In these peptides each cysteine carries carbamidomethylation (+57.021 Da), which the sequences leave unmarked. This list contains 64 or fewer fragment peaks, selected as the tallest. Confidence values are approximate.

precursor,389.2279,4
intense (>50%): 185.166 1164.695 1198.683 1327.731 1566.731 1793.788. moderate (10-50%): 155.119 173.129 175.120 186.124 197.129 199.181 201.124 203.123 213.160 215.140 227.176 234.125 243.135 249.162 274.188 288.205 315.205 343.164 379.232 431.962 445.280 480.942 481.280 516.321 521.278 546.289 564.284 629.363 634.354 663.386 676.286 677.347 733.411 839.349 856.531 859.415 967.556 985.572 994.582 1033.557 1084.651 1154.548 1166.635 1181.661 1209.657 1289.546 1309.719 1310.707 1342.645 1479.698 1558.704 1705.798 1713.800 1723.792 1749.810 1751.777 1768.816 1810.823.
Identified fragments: 315.21 [y3 +PAK], 629.36 [y6 +GEK], 379.23 [y7²⁺ +K], 856.53 [y8 +V], 985.57 [y9 +E], 1084.65 [y10 +V], 1198.68 [y11 +N], 1327.73 [y12 +E], 480.94 [y13³⁺ +L], 227.18 [b2 +IL], 201.12 [y2-NH3], 967.56 [y9-H2O], 1181.66 [y11-NH3], 1309.72 [y12-H2O], 1310.71 [y12-NH3], 199.18 [a2], 343.16 [ENV internal], 481.28 [y13³⁺+i]
Rank 1: ILENVEVKGEKPAK 99%
Modifications: none
Mass error: +0.0 ppm
Explained intensity: 31%
From protein: Peptidyl-prolyl cis-trans isomerase D (PPID, Q08752)
Protein's organism: Homo sapiens
Residues whose order the peaks leave open: G9-K11, P12-K14

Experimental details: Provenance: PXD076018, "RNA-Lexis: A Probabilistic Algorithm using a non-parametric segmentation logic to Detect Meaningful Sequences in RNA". Source organism: Homo sapiens. Digested with trypsin. Note that the instrument was Orbitrap Exploris 480. Fragments with a clear isotope pattern were recalculated as singly charged ions.